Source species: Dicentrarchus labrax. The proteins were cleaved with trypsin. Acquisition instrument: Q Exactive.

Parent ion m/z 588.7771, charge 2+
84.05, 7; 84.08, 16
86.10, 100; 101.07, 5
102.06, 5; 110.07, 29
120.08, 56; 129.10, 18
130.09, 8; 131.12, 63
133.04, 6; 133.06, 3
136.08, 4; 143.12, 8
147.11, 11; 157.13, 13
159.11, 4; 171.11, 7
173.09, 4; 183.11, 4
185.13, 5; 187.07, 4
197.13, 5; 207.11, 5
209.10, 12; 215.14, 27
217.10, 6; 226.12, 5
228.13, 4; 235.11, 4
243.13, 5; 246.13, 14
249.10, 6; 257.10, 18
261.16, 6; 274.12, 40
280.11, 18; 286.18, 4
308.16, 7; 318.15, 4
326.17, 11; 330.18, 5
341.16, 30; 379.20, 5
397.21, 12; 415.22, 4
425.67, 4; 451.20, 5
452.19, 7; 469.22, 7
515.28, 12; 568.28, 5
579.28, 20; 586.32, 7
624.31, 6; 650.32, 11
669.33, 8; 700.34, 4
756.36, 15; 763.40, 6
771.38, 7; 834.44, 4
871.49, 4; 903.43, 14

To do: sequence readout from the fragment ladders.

The precursor's neutral mass is 1175.540 Da, given m/z 588.7771 and charge 2+.

y ladder from the C-terminus, baseline water + proton = 19.018:
y1 133.06: +114.04 = N
y3 341.16: +208.10 = maybe A + H; order not shown
y4 469.22: +128.06 = Q
y5 568.28: +99.06 = V
y6 669.33: +101.05 = T
y7 756.36: +87.03 = S
y8 903.43: +147.07 = F
The gap from the last y ion to the whole peptide (MH+) is 273.12, which corresponds to maybe C(+57.02) + L/I, or S + W; order not shown

What the steps support is <273.12>FSTVQ<208.10>N; they leave the rest open.

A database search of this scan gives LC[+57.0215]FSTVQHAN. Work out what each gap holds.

273.12 Da is LC[+57.0215], whose residues add up to 273.115.
208.10 Da is HA, whose residues add up to 208.096.
Whole peptide: calculated 1175.539 Da, measured 1175.540.

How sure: 99%
Explained peaks: 84.05 imm Q-17; 86.10 imm L/I; 101.07 imm Q; 110.07 imm H; 120.08 imm F; 133.04 imm C(cam); 133.06 y(1); 187.07 y(2)-17; 207.11 internal-FS-28; 209.10 internal-HA; 217.10 internal-FS-18; 228.13 internal-VQ; 235.11 internal-FS; 246.13 a(2); 274.12 b(2); 341.16 y(3); 451.20 y(4)-18; 452.19 y(4)-17; 469.22 y(4); 568.28 y(5); 669.33 y(6); 756.36 y(7); 903.43 y(8)